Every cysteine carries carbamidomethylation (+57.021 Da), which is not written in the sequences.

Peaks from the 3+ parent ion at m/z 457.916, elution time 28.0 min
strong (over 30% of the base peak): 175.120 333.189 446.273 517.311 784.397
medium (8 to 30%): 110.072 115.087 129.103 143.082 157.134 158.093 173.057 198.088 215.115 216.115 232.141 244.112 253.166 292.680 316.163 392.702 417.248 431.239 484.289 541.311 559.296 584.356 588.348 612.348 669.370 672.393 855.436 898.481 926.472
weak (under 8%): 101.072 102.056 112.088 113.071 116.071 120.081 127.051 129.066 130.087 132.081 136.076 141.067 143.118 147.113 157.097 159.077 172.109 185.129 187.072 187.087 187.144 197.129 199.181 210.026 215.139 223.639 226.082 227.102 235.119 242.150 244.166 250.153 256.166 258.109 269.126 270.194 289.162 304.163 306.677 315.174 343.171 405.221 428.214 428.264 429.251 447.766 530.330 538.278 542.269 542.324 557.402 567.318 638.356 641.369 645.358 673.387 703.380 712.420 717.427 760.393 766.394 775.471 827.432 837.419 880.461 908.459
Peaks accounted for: y1+ +R at 175.120, y2+ +G at 232.141, y3+ +T at 333.189, y4+ +L at 446.273, y4++ at 223.639, y5+ +A at 517.311, y6+ +A at 588.348, y7+ +D at 703.380, y8+ +G at 760.393, b2+ +LR at 270.194, b4+ +VD at 484.289, b5+ +G at 541.311, b6+ +A at 612.348, b6++ at 306.677, b7+ +G at 669.370, b8+ +D at 784.397, b8++ at 392.702, b9+ +A at 855.436, b10+ +A at 926.472, y1-NH3+ at 158.093, y2-NH3+ at 215.115, y3-NH3+ at 316.163, y4-H2O+ at 428.264, y4-NH3+ at 429.251, y5-H2O++ at 250.153, b2-NH3+ at 253.166, b8-H2O+ at 766.394, b9-H2O+ at 837.419, b10-H2O+ at 908.459, a6+ at 584.356, a10+ at 898.481, internal-GA-CO at 101.072, internal-AA-CO at 115.087, internal-GA at 129.066, internal-TG-H2O at 141.067, internal-AA at 143.082, internal-AL-CO at 157.134, internal-TG at 159.077, internal-DG at 173.057, internal-AL at 185.129, internal-DA at 187.072, internal-LT-CO at 187.144, internal-LT-H2O at 197.129, internal-LT at 215.139, internal-AAL at 256.166, internal-DAA at 258.109, immonium R-NH3 at 112.088
Top candidate: LRVDGAGDAALTGR, 99%
Mods: none | Molecular formula: C56H98N20O20 | Monoisotopic mass: 1370.7266 Da | Explained intensity: 71% | Neutral mass: 1370.726 Da

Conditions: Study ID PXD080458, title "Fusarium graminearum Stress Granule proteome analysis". The sample was obtained from Fusarium graminearum. Protein digestion was performed with trypsin. Instrument of acquisition: Q Exactive.